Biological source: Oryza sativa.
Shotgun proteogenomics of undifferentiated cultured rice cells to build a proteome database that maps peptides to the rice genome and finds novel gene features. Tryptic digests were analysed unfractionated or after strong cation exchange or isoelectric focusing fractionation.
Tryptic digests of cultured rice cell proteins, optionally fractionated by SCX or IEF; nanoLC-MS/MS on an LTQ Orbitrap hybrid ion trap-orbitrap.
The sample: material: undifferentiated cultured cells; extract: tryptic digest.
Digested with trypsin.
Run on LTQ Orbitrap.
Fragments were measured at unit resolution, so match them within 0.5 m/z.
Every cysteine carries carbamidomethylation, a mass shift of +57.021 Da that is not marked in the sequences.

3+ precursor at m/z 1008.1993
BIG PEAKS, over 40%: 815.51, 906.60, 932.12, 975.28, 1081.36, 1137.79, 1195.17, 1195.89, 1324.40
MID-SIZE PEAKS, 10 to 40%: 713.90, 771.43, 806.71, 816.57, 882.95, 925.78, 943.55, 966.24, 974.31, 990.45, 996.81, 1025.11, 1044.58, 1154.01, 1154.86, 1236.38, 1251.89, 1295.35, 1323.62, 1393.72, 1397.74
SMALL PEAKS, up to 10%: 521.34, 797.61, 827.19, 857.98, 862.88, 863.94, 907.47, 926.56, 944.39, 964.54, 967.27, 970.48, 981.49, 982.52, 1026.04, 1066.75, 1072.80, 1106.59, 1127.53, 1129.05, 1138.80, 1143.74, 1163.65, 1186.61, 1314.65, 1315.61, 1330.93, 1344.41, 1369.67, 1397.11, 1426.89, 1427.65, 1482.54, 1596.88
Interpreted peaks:
ion	m/z
y7	815.51
y8 +K	943.55
y9 +T	1044.58
y10 +V	1143.74
y12 +PE	1369.67
y13 +G	1426.89
y13(2+)	713.90
y15(2+) +AN	806.71
y16(2+) +L	862.88
y17(2+) +S	906.60
y20(2+) +LVH	1081.36
y21(2+) +I	1137.79
y22(2+) +D	1195.17
y23(2+) +I	1251.89
y24(2+) +S	1295.35
y24(3+)	863.94
y25(2+) +G	1323.62
y25(3+)	882.95
y26(2+) +F	1397.74
y27(3+) +D	970.48
b5	521.34
b14	1482.54
b15 +N	1596.88
b19(2+)	990.45
b25(2+)	1330.93
y18-H2O(2+)	966.24
y25-H2O(2+)	1314.65
b13-H2O	1393.72
y18(2+) or b9	975.28
y7+i	816.57
y8+i	944.39
Possible identities:
  NDFGSIDILVHSLANGPEVTKPLLETSR (confident, 99%)
Formula: C133H216N36O44
Theoretical neutral mass: 3021.5771 Da
Intensity explained: 58%
Backbone bonds with an ion: 19 of 27
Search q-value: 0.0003
Order not fixed by the main ion series: L9-H11, P17-E18, P22-E25, T26-R28